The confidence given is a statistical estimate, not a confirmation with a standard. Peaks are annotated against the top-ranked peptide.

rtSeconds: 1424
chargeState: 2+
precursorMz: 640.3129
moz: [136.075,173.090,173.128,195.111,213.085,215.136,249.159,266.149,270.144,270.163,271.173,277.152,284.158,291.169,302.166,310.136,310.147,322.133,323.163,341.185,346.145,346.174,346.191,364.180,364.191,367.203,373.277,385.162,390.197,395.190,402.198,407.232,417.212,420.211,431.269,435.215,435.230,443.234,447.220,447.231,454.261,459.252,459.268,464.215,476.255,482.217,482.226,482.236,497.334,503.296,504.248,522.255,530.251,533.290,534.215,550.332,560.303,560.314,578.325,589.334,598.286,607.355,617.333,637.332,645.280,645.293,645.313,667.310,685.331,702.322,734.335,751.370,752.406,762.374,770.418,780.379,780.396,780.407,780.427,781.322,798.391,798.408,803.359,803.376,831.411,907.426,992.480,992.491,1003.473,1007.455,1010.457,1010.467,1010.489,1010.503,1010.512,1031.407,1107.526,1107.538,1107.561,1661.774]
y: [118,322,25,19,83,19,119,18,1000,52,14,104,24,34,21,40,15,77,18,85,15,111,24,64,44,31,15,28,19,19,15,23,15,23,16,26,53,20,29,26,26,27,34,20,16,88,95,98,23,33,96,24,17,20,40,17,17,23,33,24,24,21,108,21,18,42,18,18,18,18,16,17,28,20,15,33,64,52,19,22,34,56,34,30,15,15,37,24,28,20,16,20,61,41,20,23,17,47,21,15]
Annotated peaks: 136.075: Imm-Y | 173.090: y2 | 249.159: a2 | 270.144: y3 | 277.152: b2 | 346.174: b3-H2O | 364.191: b3 | 459.268: b4-H2O | 464.215: y5-H2O | 482.226: y5 | 560.303: b5-H2O | 578.325: b5 | 617.333: b6-H2O | 645.293: y6 | 702.322: y7 | 780.396: b7-H2O | 798.408: b7 | 803.359: y8 | 992.480: b9-H2O | 1003.473: y10 | 1010.489: b9 | 1107.538: b10
Hits: {"LYSITGYPDPPG": "firm, 99%"}
PTMs: none; Calculated monoisotopic mass: 1278.6132 Da; Precursor mass error: -1.5 ppm; Share of listed intensity explained: 53%; Bond coverage: 8 of 11; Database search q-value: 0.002; Neutral mass: 1278.611 Da; Residues whose order the peaks leave open: L1-Y2, P8-D9, P11-G12

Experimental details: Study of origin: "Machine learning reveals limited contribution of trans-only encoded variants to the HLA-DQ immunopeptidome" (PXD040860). The material is from Homo sapiens. Sample details: run type: fraction series; material: HLA-homozygous B lymphoblastoid cells; medium: RPMI with 15% fetal bovine serum and sodium pyruvate; extract: HLA-DQ-bound peptides (SPVL3 antibody affinity eluate); fraction: RP-HPLC fraction 21. There was no protease digestion in this experiment. Spectra from TripleTOF 5600.